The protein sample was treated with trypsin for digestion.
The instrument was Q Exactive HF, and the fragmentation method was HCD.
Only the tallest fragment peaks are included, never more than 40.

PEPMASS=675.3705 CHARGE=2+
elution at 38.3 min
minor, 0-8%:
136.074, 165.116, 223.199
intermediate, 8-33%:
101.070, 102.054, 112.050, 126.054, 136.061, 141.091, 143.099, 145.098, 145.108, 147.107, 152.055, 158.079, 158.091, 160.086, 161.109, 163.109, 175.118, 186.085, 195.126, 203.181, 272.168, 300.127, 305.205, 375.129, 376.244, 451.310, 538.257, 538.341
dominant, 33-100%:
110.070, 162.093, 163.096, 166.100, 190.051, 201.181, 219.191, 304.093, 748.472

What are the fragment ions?
190.051 is b1, 300.127 is int NAN, 304.093 is b2, 375.129 is b3, 451.310 is y1, 538.257 is b5-CH4SO, 538.341 is y2, 748.472 is y4

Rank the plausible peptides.
[Acetyl]-M[Oxidation]NANLPISK[iTRAQ8plex]
Conf.: very high, 99%
Also possible: n/a

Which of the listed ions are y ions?
y1, y2 and y4.

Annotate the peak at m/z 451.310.
m/z 451.310, ion y1, the last residue (K), charge 1+.

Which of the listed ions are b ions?
b1, b2 and b3.

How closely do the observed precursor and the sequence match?
Error -4.7 ppm vs. calculated m/z 675.3736.